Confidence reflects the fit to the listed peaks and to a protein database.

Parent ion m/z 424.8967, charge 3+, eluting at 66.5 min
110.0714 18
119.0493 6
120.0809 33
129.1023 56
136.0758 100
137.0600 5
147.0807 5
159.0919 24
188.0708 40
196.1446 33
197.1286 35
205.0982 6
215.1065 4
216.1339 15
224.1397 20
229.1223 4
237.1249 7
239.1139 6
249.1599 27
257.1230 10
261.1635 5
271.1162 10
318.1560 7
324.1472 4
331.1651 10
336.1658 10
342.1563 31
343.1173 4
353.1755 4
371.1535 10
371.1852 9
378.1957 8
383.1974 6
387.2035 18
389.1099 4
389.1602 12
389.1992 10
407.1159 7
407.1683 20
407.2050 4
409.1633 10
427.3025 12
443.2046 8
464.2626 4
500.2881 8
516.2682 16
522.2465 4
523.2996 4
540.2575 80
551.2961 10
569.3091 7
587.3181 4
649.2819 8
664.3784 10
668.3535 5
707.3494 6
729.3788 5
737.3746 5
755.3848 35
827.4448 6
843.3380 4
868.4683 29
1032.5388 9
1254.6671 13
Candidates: {"QIYLSKPTHW": "99%"}
Modifications: none
Monoisotopic mass: 1271.6663 Da
Precursor mass error: +1.6 ppm
Protein's organism: Homo sapiens
Order taken from the database: Q1-I2
Labelled peaks: y(1) +W (205.0982), y(2) +H (342.1563), y(3) +T (443.2046), y(4) +P (540.2575), y(5) +K (668.3535), y(6) +S (755.3848), y(6)++ (378.1957), y(7) +L (868.4683), y(8)++ +Y (516.2682), y(2)-H2O (324.1472), y(4)-H2O (522.2465), y(6)-H2O (737.3746), b(2)-H2O (224.1397), b(3)-H2O (387.2035), b(4)-H2O (500.2881), b(5)-H2O (587.3181), internal SK (216.1339), internal TH (239.1139), internal PTH-H2O (318.1560), internal PTH (336.1658), internal KPTH (464.2626), Imm-H (110.0714), Imm-Y (136.0758), Imm-W (159.0919)

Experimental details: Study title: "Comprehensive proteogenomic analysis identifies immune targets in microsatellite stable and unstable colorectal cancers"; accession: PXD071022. Organism(s): Homo sapiens. Recorded for this sample: material: primary tumor tissue (large intestine); clinical group: colorectal adenocarcinoma; extract: HLA class I peptides (W6/32 immunoprecipitation). Which protease was used? None; the peptides were measured undigested. The instrument was Orbitrap Ascend.